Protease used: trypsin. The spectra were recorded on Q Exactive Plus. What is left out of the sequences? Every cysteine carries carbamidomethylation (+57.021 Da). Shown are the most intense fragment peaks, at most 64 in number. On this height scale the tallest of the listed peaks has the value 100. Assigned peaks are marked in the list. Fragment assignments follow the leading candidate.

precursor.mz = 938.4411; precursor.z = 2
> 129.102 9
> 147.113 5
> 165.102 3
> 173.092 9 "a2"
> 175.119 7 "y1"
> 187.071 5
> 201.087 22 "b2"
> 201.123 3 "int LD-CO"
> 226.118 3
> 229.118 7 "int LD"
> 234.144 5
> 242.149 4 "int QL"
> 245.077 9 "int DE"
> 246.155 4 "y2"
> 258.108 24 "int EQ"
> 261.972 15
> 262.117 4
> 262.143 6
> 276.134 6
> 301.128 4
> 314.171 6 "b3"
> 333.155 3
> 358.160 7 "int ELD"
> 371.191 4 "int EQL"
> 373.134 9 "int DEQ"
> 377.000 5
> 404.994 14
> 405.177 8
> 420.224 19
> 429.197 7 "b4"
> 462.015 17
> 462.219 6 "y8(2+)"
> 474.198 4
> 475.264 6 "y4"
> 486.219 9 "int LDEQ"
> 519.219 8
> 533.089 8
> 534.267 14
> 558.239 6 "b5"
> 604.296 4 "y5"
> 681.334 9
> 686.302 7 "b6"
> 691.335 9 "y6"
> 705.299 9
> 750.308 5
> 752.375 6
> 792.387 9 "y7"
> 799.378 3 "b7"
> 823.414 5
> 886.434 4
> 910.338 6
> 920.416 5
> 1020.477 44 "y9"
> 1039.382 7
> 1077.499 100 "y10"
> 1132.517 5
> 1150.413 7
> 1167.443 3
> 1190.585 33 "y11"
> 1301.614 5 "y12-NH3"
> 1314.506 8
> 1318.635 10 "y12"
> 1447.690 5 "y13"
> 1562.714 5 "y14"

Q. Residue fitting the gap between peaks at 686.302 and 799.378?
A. The separation is 113.076, consistent with leucine or isoleucine (L/I) at residue mass 113.084.

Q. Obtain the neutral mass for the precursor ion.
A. 1874.868 Da [(m/z − 1.00728) × 2].

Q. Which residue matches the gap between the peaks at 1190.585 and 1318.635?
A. Gap 128.050: glutamine (Q), residue mass 128.059.

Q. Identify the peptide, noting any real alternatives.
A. AELDEQLGPMTSETQAR (99%)

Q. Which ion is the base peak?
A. The m/z 1077.499 peak is y10, meaning the last 10 residues (GPMTSETQAR), charge 1+.

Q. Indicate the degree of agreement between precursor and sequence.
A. m/z calculated: 938.4413. Resulting error: -0.2 ppm.